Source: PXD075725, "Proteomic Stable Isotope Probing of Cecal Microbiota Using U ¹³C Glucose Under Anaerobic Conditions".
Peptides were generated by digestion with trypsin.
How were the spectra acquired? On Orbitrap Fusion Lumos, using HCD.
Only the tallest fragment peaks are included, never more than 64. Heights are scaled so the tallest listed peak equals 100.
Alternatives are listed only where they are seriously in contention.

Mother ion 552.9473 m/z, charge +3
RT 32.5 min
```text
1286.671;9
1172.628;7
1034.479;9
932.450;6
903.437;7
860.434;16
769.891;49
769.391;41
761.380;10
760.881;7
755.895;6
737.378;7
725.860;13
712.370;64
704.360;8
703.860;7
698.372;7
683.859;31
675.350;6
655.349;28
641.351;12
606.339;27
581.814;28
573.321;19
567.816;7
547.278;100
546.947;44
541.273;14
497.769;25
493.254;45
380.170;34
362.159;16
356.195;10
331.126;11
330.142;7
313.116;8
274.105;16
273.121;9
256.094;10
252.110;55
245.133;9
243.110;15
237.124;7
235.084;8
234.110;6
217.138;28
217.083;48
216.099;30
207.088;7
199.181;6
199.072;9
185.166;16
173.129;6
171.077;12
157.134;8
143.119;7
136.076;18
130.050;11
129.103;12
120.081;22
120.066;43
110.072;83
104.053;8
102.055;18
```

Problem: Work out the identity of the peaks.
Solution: y1-H2O = 102.055 | imm. M = 104.053 | imm. H = 110.072 | y1 = 120.066 | imm. F = 120.081 | y2-H2O = 216.099 | y2-NH3 = 217.083 | int(LM-CO) = 217.138 | y2 = 234.110 | b2-NH3 = 235.084 | int(NQ) = 243.110 | int(LM) = 245.133 | b2 = 252.110 | y3-H2O = 273.121 | y3-NH3 = 274.105 | y4-H2O = 330.142 | y4-NH3 = 331.126 | int(NQL) = 356.195 | b3-H2O = 362.159 | b3 = 380.170 | b4 = 493.254 | b8(2+) = 497.769 | precursor-H2O(3+) = 546.947 | precursor-NH3(3+) = 547.278 | b10(2+) = 581.814 | b5 = 606.339 | b11(2+) = 655.349 | b12-NH3(2+) = 675.350 | b12(2+) = 683.859 | b13-NH3(2+) = 703.860 | b13-NH3(2+)+i = 704.360 | b13(2+) = 712.370 | b6 = 737.378 | b14-NH3(2+) = 760.881 | b14-NH3(2+)+i = 761.380 | b14(2+) = 769.391 | b14(2+)+i = 769.891 | y9-NH3 = 903.437 | y10-NH3 = 1034.479

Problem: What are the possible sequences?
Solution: HNQLLMTRPAFGGNT [near certain]

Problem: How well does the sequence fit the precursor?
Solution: Theory gives m/z 552.9473; the error is then -0.1 ppm.

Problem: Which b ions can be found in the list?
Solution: b2, b3, b4, b5, b6, b8, b10, b11, b12, b13 and b14.

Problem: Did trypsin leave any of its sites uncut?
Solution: No.

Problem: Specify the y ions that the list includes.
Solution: y1 and y2.